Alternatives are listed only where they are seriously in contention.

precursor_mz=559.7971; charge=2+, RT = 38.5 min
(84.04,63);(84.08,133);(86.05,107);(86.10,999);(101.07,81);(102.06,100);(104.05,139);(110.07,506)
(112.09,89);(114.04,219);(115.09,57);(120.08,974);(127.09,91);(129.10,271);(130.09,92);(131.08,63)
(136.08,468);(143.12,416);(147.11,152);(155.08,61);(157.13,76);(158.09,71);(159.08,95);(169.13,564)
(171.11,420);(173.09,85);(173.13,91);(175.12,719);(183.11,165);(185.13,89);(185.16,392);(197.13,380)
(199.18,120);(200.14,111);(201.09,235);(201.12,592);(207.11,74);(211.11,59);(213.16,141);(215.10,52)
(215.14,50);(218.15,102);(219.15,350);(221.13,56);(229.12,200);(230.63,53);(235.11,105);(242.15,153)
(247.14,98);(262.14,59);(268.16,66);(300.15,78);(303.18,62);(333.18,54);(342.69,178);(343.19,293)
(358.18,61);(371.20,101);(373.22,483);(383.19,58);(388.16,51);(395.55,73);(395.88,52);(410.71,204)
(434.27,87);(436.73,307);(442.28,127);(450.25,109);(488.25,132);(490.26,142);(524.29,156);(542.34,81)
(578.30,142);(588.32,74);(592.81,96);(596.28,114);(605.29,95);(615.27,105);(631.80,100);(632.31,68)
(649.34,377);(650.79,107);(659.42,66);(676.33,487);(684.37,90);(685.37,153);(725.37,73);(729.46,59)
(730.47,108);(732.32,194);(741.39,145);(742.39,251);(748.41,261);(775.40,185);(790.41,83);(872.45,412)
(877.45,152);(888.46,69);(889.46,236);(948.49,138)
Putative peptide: GLAEVAQFQR (confidence 90%)
Calculated mass: 1117.5880 Da; Precursor mass error: -7.5 ppm; Share of listed intensity explained: 31%; Bond coverage: 8 of 9; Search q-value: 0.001; Taxon: Frankia alni; Precursor neutral mass: 1117.580 Da; Order not fixed by the main ion series: G1-L2
Interpreted peaks: 84.04 -> immonium E-H2O | 86.10 -> immonium L/I | 101.07 -> immonium Q | 102.06 -> immonium E | 112.09 -> immonium R-NH3 | 120.08 -> immonium F | 143.12 -> a2 | 158.09 -> y1-NH3 | 171.11 -> b2 | 175.12 -> y1 | 242.15 -> b3 | 300.15 -> internal AEV | 303.18 -> y2 | 371.20 -> b4 | 450.25 -> y3 | 578.30 -> y4 | 632.31 -> y5-NH3 | 649.34 -> y5 | 748.41 -> y6 | 877.45 -> y7 | 948.49 -> y8

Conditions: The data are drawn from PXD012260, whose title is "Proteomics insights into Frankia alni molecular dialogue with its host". The sample is from Frankia alni ACN14a. Sample conditions: strain: ACN14a. Digestion was done with trypsin. The instrument was Q Exactive.